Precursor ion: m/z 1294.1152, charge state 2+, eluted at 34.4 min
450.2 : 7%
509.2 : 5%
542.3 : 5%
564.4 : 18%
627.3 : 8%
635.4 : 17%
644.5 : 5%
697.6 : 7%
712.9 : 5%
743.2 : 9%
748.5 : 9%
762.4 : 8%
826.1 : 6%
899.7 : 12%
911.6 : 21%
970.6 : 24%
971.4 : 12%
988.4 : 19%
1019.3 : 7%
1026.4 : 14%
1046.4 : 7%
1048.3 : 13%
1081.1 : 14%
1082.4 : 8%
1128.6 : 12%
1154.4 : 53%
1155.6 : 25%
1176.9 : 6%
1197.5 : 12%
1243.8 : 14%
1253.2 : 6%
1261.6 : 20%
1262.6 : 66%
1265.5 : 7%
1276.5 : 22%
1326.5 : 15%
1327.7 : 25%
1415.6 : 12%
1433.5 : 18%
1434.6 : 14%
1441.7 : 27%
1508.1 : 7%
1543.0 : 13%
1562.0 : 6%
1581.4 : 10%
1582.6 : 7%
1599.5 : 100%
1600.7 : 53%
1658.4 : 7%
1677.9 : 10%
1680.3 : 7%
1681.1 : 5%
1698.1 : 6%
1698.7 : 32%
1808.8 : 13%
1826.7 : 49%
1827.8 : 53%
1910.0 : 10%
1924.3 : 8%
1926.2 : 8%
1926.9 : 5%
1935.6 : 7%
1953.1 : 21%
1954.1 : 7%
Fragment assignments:
450.2	y3
564.4	y4
635.4	y5
748.5	y6
911.6	y7
1026.4	y8
1154.4	y10
1326.5	y12
1441.7	y13
1599.5	y15
1698.7	y16
1826.7	y18
988.4	b11
1261.6	b14
1433.5	b16
1953.1	b21
1808.8	y18-H2O
743.2	b8-H2O
970.6	b11-H2O
1128.6	b13-H2O
1415.6	b16-H2O
971.4	b11-H2O+i
1155.6	y10+i
1434.6	b16+i
1600.7	y15+i
1827.8	y18+i
1954.1	b21+i
Best candidate: LGASVSM[Oxidation]VGAVGTDGDGADYIANFQR (99%)
Calculated monoisotopic mass: 2586.2020 Da
Error: +5.3 ppm
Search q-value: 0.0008
Protein: Ribokinase (Tb11.03.0090, Q387E8)
Protein positions: 65-90
Measured neutral mass: 2586.216 Da
Residues the ladder does not order: L1-V8, G9-A10, G12-T13, G15-D16, G17-A18, F24-R26

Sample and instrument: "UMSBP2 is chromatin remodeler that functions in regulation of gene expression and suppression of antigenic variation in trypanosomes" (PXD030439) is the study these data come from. The analysed material came from Trypanosoma brucei. Recorded for this sample: material: cell lysate; treatment: affinity pull-down with TbUMSBP2 bait; extract: high-salt eluate, SDS-PAGE gel band, tryptic digest. Proteolysis: trypsin. Acquired on LTQ Orbitrap with CID. MS2 resolution: low (0.5 m/z tolerance).